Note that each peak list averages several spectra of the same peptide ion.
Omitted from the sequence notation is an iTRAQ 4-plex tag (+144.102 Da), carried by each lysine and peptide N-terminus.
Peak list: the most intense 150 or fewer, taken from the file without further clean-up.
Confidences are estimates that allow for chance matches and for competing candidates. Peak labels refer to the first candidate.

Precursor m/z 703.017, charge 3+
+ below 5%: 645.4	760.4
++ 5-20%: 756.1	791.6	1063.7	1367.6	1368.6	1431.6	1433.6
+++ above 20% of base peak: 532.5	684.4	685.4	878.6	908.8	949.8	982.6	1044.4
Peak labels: 791.6 (y4), 878.6 (y5), 949.8 (y6), 1063.7 (y7), 532.5 (y7²⁺), 756.1 (y12²⁺), 684.4 (b5), 1044.4 (b9), 1431.6 (b13), 908.8 (y15²⁺ or b15²⁺)
Matches:
#1 M[+15.9949]SAM[+15.9949]SSASDNASDLKK (almost certain)
Chemical formula: C76[13C]9H147N22[15N]3O32S2 | Matched intensity: 76% | Source protein: ATP synthase gamma chain 1, chloroplastic (ATPC1, Q01908) | Residues: 329-344 | Species: Arabidopsis thaliana

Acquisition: The analysed material came from Arabidopsis thaliana. Which fragmentation method? CID. Fragment masses are of low resolution, good to about 0.5 m/z.